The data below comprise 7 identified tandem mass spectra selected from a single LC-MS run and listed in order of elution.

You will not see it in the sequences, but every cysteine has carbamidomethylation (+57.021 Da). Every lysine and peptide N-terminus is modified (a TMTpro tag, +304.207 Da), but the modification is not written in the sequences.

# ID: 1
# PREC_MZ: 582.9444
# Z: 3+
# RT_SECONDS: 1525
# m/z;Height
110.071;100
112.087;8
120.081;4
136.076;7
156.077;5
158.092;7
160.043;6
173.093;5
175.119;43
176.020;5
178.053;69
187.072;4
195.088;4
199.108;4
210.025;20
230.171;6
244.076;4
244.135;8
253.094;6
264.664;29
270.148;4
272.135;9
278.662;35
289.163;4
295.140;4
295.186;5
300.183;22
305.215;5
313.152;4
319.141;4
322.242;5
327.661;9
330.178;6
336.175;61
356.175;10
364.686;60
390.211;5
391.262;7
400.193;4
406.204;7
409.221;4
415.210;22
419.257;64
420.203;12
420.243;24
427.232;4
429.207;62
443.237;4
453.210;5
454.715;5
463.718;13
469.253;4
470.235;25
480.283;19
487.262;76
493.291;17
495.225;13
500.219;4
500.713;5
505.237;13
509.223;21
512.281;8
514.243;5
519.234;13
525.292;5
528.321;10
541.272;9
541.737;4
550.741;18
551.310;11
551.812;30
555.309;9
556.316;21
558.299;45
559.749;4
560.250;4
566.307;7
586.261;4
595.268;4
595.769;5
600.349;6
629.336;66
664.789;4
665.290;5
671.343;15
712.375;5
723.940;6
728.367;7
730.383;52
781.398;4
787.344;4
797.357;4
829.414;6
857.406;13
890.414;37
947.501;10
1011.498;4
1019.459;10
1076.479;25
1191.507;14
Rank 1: NHDGECTAAPTNR, probability 0.99
Share of listed intensity explained: 69%
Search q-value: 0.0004
Protein match: Nuclear pore complex protein Nup160 (Nup160, Q9Z0W3)
Protein positions: 1127-1139
Taxon: Mus musculus
Observed mass: 1745.811 Da
Peak annotations: imm H 110.07; y4+ 487.26; y6+ 629.34; b1+ 419.26; b5++ 429.21; b3++ 336.18; b4++ 364.69; y7+ 730.38; y5+ 558.30; y1+ 175.12; y8+ 890.41; b2++ 278.66; y4-NH3+ 470.24; y10+ 1076.48; b6++ 509.22; b2+ 556.32; b7-H2O++ 550.74; b3+ 671.34; y11+ 1191.51; b5+ 857.41; b5-H2O++ 420.20; a2+ 528.32; b4-NH3++ 356.18; y9+ 1019.46; y2-NH3+ 272.14; y5-NH3+ 541.27; b3-NH3++ 327.66; y4++ 244.14; imm R-NH3 112.09; y1-NH3+ 158.09; a1+ 391.26; b4+ 728.37; int HD 253.09; a5+ 829.41; b8++ 13C 595.77; y3+ 390.21; y12++ 13C 665.29; whole tag 305.22; b6-NH3++ 500.71; y7-H2O+ 712.38; int TA 173.09; b8-H2O++ 586.26; b7++ 13C 560.25; y12++ 664.79; b8++ 595.27; int GE 187.07; b7++ 559.75; y4-H2O+ 469.25; b2-NH3++ 270.15; int PTN 313.15; y2+ 289.16; int PT 199.11; b6-H2O++ 500.22; int PTN-H2O 295.14

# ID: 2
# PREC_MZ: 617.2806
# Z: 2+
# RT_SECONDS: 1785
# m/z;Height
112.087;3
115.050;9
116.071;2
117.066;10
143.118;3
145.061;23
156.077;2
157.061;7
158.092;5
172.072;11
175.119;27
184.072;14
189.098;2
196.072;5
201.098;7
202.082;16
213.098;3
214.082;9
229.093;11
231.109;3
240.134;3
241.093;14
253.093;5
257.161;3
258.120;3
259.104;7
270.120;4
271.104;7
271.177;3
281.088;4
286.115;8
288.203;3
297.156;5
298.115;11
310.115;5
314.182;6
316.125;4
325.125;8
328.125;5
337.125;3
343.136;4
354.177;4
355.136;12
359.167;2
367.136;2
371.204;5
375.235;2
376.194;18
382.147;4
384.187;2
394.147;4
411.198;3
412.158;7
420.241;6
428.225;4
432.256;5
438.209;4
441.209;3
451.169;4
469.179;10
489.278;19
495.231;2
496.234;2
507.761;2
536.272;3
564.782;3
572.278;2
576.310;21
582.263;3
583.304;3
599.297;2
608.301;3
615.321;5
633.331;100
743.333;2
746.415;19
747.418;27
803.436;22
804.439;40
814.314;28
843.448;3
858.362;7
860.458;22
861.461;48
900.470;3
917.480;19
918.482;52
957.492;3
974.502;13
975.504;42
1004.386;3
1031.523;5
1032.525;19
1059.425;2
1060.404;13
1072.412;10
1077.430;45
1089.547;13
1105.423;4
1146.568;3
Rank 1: DYCDNSR, probability 0.90
Share of listed intensity explained: 10%
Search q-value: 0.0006
Protein match: Nitric oxide synthase 1 (Nos1, Q9Z0J4)
Protein positions: 597-603
Taxon: Mus musculus
Observed mass: 1232.547 Da
Peak annotations: y6+ 814.31; y1+ 175.12; y3+ 376.19; b4+ 858.36; b1+ 420.24; y1-NH3+ 158.09; b2+ 583.30; imm R-NH3 112.09; y3-NH3+ 359.17; b3+ 743.33

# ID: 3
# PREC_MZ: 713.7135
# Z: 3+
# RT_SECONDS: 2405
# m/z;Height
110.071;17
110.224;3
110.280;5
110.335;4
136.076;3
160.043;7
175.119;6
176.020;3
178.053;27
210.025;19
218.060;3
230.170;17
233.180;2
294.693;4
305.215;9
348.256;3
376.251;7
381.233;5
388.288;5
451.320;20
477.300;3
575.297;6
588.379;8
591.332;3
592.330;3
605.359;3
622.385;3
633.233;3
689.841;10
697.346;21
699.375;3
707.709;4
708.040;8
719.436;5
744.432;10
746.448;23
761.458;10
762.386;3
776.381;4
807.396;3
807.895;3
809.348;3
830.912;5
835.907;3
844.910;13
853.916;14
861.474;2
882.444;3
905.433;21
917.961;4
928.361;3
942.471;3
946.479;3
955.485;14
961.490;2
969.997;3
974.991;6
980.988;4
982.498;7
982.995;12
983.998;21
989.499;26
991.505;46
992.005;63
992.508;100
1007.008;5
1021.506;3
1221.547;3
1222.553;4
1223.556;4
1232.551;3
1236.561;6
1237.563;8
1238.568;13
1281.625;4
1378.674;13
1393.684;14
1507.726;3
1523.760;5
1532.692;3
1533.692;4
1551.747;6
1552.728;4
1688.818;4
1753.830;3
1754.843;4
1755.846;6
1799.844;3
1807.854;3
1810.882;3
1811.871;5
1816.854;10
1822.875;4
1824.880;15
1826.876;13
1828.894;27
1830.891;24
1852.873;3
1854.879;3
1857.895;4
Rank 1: ATQRPPYCDGTHK, probability 0.99
Share of listed intensity explained: 27%
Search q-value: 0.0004
Protein match: CDGSH iron-sulfur domain-containing protein 3, mitochondrial (Cisd3, B1AR13)
Protein positions: 112-124
Taxon: Mus musculus
Observed mass: 2138.119 Da
Peak annotations: y4+ 746.45; b9++ 697.35; y1+ 451.32; imm H 110.07; b9+ 1393.68; b12++ 844.91; y9+ 1378.67; b4+ 761.46; b4-NH3+ 744.43; y9++ 689.84; whole tag 305.22; y2+ 588.38; p-NH3+++ 708.04; b1+ 376.25; b11+ 1551.75; a11+ 1523.76; b4++ 381.23; y2++ 294.69; y8+ 1281.63; b12+ 1688.82; p-H2O+++ 707.71; b11++ 776.38; a1+ 348.26; int PPYCD 633.23; y12++ 882.44; y6+ 1021.51; b3+ 605.36; b2+ 477.30; imm Y 136.08; b12-H2O++ 835.91; y5+ 861.47

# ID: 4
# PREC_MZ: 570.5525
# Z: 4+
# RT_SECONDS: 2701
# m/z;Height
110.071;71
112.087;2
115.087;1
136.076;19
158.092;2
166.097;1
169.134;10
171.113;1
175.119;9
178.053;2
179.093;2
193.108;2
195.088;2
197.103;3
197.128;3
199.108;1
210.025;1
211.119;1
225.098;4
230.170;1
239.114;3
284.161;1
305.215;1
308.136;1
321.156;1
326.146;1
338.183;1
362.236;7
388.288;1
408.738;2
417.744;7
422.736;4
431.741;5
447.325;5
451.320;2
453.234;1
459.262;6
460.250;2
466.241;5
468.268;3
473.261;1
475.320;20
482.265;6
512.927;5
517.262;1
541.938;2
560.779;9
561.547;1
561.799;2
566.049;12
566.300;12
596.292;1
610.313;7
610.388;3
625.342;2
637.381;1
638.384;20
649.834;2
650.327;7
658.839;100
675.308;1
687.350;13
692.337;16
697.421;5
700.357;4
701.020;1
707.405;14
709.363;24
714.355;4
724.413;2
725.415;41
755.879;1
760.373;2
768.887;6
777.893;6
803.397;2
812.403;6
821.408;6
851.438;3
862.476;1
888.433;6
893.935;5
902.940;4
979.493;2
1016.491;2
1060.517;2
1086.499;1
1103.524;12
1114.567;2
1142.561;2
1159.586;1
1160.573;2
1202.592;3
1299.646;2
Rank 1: GIYSHTPVSQGRPEQYR, probability 0.99
Share of listed intensity explained: 86%
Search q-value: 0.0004
Protein match: Tubulointerstitial nephritis antigen-like (Tinagl1, Q99JR5)
Protein positions: 378-394
Taxon: Mus musculus
Observed mass: 2278.181 Da
Peak annotations: y11++ 658.84; imm H 110.07; b4+ 725.42; y12++ 709.36; b3+ 638.38; b2+ 475.32; imm Y 136.08; y5+ 692.34; b4-H2O+ 707.41; p-NH3++++ 566.30; p-H2O++++ 566.05; y9-NH3+ 1103.52; int PV-CO 169.13; y1+ 175.12; y9++ 560.78; y11-NH3++ 650.33; b1+ 362.24; y10++ 610.31; y14++ 821.41; y13-H2O++ 768.89; b6++ 482.27; y14-H2O++ 812.40; y13++ 777.89; y7-NH3+ 888.43; b5++ 431.74; a2+ 447.33; a4+ 697.42; y3+ 466.24; y15-H2O++ 893.94; y15++ 902.94; b5-H2O++ 422.74; y12-H2O++ 700.36; int SH 225.10; int PV 197.13; a3+ 610.39; int SH-CO 197.10; int HT 239.11; y10-NH3+ 1202.59; int PVSQGR 625.34; y11-H2O++ 649.83; y11-NH3+ 1299.65; y8-NH3+ 1016.49; y1-NH3+ 158.09; imm R-NH3 112.09; whole tag 305.22; b5+ 862.48; int TP 199.11; int PVS 284.16; int SHT 326.15; b6-H2O++ 473.26; y7++ 453.23; y8++ 517.26; int SHT-H2O 308.14; y2+ 338.18; y5-NH3+ 675.31; int TP-CO 171.11; int HT-CO 211.12; y2-NH3+ 321.16

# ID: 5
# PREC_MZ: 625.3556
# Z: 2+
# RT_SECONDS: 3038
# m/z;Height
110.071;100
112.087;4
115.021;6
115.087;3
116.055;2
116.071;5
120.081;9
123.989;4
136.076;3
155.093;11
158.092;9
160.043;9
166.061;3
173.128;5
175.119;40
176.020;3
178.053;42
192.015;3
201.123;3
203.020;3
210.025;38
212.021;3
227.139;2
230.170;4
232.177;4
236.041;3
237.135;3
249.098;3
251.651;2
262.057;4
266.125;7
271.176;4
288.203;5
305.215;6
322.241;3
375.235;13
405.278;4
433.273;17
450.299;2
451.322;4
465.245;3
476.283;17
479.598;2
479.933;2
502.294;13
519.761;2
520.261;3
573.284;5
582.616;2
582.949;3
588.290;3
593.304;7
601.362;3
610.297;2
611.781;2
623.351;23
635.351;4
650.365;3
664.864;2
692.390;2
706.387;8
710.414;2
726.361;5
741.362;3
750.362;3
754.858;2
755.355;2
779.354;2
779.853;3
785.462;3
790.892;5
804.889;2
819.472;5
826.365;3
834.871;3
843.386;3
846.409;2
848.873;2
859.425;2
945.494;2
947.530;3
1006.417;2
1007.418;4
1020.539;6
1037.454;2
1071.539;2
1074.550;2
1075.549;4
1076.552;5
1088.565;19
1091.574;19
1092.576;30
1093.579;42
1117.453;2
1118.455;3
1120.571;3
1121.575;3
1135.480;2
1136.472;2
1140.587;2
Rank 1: CQLLQQR, probability 0.90
Share of listed intensity explained: 12%
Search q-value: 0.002
Protein match: Hsp70-binding protein 1 (Hspbp1, Q99P31)
Protein positions: 323-329
Taxon: Mus musculus
Observed mass: 1248.697 Da
Peak annotations: y1+ 175.12; y1-NH3+ 158.09; b3+ 706.39; b2+ 593.30; whole tag 305.22; b4+ 819.47; imm R-NH3 112.09; y6+ 785.46; b1+ 465.25; b5+ 947.53

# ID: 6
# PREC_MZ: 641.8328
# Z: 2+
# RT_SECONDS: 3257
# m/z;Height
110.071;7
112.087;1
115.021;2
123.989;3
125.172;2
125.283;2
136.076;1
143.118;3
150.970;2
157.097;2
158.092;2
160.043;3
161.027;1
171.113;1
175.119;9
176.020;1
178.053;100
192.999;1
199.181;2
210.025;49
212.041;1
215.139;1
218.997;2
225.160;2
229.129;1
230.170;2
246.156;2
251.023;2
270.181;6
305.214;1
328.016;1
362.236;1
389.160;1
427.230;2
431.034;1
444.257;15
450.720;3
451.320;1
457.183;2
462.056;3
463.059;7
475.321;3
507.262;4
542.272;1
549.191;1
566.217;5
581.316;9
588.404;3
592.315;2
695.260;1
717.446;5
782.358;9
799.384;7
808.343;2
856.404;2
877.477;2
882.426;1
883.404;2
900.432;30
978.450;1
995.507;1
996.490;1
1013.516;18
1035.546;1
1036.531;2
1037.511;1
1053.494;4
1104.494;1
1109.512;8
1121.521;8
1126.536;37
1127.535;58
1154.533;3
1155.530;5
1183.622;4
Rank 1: GLLECCAR, probability 0.90
Share of listed intensity explained: 8%
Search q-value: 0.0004
Protein match: Myelin proteolipid protein (Plp1, P60202)
Protein positions: 2-9
Taxon: Mus musculus
Observed mass: 1281.651 Da
Peak annotations: y1+ 175.12; y4+ 566.22; b4+ 717.45; b3+ 588.40; b2+ 475.32; y2+ 246.16; y6+ 808.34; y1-NH3+ 158.09; b5+ 877.48; whole tag 305.21; b1+ 362.24; y5+ 695.26; b6+ 1037.51; y3-NH3+ 389.16; imm R-NH3 112.09; y2-NH3+ 229.13; y4-NH3+ 549.19

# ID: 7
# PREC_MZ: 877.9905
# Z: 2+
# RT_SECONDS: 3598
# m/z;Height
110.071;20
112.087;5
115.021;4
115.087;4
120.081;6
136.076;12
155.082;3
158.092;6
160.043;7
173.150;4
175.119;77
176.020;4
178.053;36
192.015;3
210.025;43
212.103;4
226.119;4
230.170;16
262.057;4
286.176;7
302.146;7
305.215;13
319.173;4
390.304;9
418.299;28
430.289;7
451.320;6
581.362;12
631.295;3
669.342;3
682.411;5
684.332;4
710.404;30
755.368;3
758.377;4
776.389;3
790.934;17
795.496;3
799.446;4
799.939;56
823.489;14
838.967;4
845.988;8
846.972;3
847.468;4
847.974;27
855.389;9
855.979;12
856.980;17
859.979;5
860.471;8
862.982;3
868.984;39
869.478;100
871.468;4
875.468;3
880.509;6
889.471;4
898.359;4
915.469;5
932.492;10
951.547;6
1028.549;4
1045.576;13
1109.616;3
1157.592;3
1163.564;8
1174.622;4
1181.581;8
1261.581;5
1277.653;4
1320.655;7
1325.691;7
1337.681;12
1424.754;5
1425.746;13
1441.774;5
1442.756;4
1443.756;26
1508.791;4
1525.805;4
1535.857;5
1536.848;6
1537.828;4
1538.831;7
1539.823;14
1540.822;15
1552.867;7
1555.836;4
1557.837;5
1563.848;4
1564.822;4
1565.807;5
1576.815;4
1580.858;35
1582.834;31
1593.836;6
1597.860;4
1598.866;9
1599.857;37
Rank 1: LYEIGAGTSEVRR, probability 0.99
Share of listed intensity explained: 46%
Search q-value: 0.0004
Protein match: Isovaleryl-CoA dehydrogenase, mitochondrial (Ivd, Q9JHI5)
Protein positions: 400-412
Taxon: Mus musculus
Observed mass: 1753.966 Da
Peak annotations: p-NH3++ 869.48; y1+ 175.12; p-H2O++ 868.98; b12+ 1580.86; b3+ 710.40; b1+ 418.30; b12++ 790.93; b4+ 823.49; whole tag 305.22; y10+ 1045.58; b2+ 581.36; imm Y 136.08; y12+ 1337.68; y9+ 932.49; a1+ 390.30; y12-NH3+ 1320.66; b10+ 1325.69; a12+ 1552.87; y3+ 430.29; y1-NH3+ 158.09; b6+ 951.55; b5+ 880.51; a3+ 682.41; b11+ 1424.75; imm R-NH3 112.09; y9-NH3+ 915.47; y11+ 1174.62; b12-NH3+ 1563.85; y10-NH3+ 1028.55; a4+ 795.50; y12++ 669.34; y8+ 875.47; y11-NH3+ 1157.59; b8+ 1109.62

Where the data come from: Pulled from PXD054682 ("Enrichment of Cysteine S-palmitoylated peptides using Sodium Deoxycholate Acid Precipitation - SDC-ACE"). Species listed for the study: Acyrthosiphon pisum and Mus musculus. Sample details: material: tissue membrane protein fraction (pooled TMT mix of six tissues); tmt channels: kidney, heart, brain, liver, brown adipose tissue, white adipose tissue (2 replicates each), tissue mixture; extract: SDC-ACE enriched de-palmitoylated peptides; method: TMTpro labelling, high pH RP fractionation, Orbitrap Exploris 480, HCD; fraction: high pH fraction 04. Cleaved with trypsin. Fragmentation | HCD.